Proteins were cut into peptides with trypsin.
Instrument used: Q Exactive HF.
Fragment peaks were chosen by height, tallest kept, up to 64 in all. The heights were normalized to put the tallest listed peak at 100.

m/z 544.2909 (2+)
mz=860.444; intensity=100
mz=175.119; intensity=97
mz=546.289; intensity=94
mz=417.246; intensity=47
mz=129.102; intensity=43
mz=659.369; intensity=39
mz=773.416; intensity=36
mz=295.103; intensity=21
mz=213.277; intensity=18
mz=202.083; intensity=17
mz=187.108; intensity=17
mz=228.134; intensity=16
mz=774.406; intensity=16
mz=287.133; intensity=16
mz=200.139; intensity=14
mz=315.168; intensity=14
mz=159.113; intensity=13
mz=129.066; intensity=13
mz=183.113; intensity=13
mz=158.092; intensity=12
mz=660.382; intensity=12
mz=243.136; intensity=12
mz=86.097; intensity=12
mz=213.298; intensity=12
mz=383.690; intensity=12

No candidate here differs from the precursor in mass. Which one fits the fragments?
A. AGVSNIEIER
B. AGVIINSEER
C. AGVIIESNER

A. Matches (b and y ions) = 9 for A, 4 for B and 4 for C.

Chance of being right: 0.99
Fragment annotation:
y(7): 860.44
y(1): 175.12
y(4): 546.29
y(3): 417.25
y(5): 659.37
y(6): 773.42
int SN: 202.08
int VS: 187.11
b(3): 228.13
y(2)-NH3: 287.13
a(3): 200.14
b(4): 315.17
int VS-CO: 159.11
b(2): 129.07
y(1)-NH3: 158.09
int IE: 243.14
immonium L/I: 86.10